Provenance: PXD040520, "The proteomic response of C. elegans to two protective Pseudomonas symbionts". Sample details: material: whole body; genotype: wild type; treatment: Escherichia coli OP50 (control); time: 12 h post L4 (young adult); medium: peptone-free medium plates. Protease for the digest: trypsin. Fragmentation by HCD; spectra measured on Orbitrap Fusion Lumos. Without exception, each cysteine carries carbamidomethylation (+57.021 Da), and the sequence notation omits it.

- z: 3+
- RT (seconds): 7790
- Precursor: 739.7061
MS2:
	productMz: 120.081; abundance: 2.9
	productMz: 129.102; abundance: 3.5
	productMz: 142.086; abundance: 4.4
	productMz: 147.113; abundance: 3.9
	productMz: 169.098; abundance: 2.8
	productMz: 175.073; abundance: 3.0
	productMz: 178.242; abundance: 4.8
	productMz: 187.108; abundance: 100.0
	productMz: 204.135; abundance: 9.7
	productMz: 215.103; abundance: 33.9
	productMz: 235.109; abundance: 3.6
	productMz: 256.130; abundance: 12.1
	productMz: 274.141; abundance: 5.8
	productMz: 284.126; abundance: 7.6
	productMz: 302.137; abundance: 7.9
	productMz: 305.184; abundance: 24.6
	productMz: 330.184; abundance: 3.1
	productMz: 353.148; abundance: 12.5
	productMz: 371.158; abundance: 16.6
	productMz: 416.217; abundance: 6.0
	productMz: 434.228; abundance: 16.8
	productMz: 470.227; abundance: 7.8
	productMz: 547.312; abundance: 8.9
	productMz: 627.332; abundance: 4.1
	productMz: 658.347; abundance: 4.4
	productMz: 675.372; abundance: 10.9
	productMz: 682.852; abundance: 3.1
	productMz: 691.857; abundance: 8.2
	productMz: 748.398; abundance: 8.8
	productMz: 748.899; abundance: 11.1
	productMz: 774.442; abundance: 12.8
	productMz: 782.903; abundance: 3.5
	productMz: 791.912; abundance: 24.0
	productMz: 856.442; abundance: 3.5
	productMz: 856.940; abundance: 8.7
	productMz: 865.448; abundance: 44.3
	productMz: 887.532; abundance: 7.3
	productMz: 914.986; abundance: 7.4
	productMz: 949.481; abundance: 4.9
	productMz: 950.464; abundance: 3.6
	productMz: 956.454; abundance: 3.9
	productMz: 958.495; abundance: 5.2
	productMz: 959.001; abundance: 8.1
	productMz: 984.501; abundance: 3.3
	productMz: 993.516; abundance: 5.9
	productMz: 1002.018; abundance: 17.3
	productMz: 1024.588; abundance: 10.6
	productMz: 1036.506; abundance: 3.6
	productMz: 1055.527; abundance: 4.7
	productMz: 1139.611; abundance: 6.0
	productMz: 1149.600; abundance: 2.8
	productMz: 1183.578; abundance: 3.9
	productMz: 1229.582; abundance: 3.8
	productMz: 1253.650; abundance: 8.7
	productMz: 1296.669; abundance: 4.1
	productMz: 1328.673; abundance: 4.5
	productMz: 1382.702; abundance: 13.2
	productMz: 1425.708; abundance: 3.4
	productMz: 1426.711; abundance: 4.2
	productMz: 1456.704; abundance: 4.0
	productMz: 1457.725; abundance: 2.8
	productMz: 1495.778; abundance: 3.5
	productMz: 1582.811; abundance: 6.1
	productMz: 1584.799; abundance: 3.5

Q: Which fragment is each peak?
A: y(1) (147.113); y(2) (204.135); y(3) (305.184); y(4) (434.228); y(5) (547.312); y(6) (675.372); y(7) (774.442); y(8) (887.532); y(9) (1024.588); y(10) (1139.611); y(11) (1253.650); y(11)++ (627.332); y(12) (1382.702); y(12)++ (691.857); y(13) (1495.778); y(13)++ (748.398); y(14) (1582.811); y(14)++ (791.912); y(15)++ (865.448); y(16)++ (914.986); y(17)++ (958.495); y(18)++ (1002.018); b(2) (215.103); b(3) (302.137); y(1)-H2O (129.102); y(4)-H2O (416.217); y(6)-NH3 (658.347); y(12)-H2O++ (682.852); y(14)-H2O++ (782.903); y(15)-H2O++ (856.442); y(15)-NH3++ (856.940); y(17)-H2O++ (949.481); y(18)-NH3++ (993.516); b(3)-H2O (284.126); b(4)-H2O (371.158); b(5)-H2O (470.227); a(2) (187.108); a(3) (274.141); int SS (175.073); int FS (235.109); Imm-F (120.081); y(13)++ isotope (748.899); y(17)++ isotope (959.001)

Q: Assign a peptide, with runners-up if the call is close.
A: DVSSVFSIENDHLVQIETGK [very strong, 99%]

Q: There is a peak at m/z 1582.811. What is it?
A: Peak at m/z 1582.811, assigned y(14): the last 14 residues (SIENDHLVQIETGK), charge 1+.

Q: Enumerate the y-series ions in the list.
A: y1, y2, y3, y4, y5, y6, y7, y8, y9, y10, y11, y12, y13, y14, y15, y16, y17 and y18.

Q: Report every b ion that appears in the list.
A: b2 and b3.

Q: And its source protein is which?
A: Fatty acid-binding protein homolog 9 (lbp-9, Q965W1), residues 97 to 116.